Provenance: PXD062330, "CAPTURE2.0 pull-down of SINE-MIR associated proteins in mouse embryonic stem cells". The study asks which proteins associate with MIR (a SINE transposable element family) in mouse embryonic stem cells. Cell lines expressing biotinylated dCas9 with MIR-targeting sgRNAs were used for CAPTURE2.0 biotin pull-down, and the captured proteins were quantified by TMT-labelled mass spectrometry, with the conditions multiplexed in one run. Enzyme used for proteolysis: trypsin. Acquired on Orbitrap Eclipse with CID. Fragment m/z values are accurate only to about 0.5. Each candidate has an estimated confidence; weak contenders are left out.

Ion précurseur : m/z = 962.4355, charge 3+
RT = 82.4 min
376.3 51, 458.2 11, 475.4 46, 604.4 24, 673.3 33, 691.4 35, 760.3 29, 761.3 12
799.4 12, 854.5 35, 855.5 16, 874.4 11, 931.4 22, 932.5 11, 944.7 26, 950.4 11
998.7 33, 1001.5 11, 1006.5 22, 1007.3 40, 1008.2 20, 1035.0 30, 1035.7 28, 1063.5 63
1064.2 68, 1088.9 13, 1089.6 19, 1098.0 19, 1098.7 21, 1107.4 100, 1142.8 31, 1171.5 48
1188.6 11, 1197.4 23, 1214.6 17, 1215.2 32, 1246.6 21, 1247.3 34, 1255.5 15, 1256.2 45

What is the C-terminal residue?
It is lysine (K).

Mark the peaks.
376.3	y1
475.4	y2
604.4	y3
691.4	y4
854.5	y5
1001.5	y6
1006.5	y16++
1035.0	y17++
1063.5	y18++
1107.4	y19++
1142.8	y20++
1171.5	y21++
1214.6	y22++
458.2	b5
673.3	b8
760.3	b9
874.4	b11
931.4	b12
1255.5	b26++
799.4	b10-H2O
1088.9	b23-H2O++
1246.6	b26-H2O++
1098.0	b23++ or y19-H2O++
761.3	b9 isotope
855.5	y5 isotope
932.5	b12 isotope

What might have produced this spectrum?
(+42.01)-AASGESGASGGGGSTEEAFMTFYSEVK(+229.16)
Assignment confidence: secure, 99%